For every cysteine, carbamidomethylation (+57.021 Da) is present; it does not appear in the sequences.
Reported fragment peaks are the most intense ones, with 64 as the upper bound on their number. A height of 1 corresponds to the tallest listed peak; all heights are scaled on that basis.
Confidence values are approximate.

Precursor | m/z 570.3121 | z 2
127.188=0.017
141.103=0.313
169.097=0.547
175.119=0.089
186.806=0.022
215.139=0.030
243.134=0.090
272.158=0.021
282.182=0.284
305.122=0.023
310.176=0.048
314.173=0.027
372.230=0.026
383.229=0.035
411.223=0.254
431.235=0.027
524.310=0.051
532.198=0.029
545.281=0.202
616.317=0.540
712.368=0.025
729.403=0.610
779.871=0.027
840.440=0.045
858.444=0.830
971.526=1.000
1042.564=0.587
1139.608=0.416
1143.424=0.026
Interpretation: PALELANQQR
Est. probability: 99%
Elemental formula: C48H82N16O16; Calculated monoisotopic mass: 1138.6095 Da; Cleavages seen: 8 of 9; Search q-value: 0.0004; Neutral mass: 1138.610 Da; Specificity: one end was not made by the enzyme
Identified fragments: 175.119 [y1+] | 431.235 [y3+] | 545.281 [y4+] | 616.317 [y5+] | 729.403 [y6+] | 858.444 [y7+] | 971.526 [y8+] | 1042.564 [y9+] | 169.097 [b2+] | 282.182 [b3+] | 411.223 [b4+] | 524.310 [b5+] | 712.368 [y6-NH3+] | 840.440 [y7-H2O+] | 141.103 [a2+] | 383.229 [a4+] | 215.139 [int LE-CO] | 243.134 [int LE] | 314.173 [int ALE]

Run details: The study covers Spodoptera frugiperda and Trichoplusia ni. Sample conditions: strain: High Five; material: cells; extract: tryptic peptides, high pH reversed-phase prefractionated; method: MaxQuant Andromeda peak list, HCD FTMS. Enzyme: trypsin. These are deconvoluted peaks, so an ion of higher charge, the precursor included, can appear at its 1+ m/z.